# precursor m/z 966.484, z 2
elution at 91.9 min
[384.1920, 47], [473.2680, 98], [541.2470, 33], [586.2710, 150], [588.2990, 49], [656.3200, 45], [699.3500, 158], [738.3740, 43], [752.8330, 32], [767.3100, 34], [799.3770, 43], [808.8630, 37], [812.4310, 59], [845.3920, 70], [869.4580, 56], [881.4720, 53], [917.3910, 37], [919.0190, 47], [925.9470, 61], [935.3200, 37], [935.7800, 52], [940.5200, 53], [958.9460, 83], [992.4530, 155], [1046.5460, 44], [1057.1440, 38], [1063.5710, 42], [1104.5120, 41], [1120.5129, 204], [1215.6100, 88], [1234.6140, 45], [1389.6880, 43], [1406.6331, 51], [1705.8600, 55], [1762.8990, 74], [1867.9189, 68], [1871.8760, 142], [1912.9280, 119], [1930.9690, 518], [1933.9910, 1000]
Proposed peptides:
- EVVQ(+0.98)EILQFQEDPQTK	0.95
Chemical formula: C85H134N20O31 | Calculated mass: 1930.9524 Da | Backbone bonds with an ion: 9 of 15 | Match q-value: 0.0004 | Protein's organism: Homo sapiens | Observed mass: 1930.953 Da | Residues whose order the peaks leave open: E1-Q4, P13-K16
Fragment ions: 473.2680 = y4 | 588.2990 = y5 +D | 845.3920 = y7 +QE | 992.4530 = y8 +F | 1120.5129 = y9 +Q | 738.3740 = y12^2 +EIL | 586.2710 = b5 | 699.3500 = b6 +I | 812.4310 = b7 +L | 1215.6100 = b10 +QFQ

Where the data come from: Material from Homo sapiens was analysed. Recorded for this sample: material: esophageal biopsy. Protease: trypsin. Instrument: timsTOF Pro 2.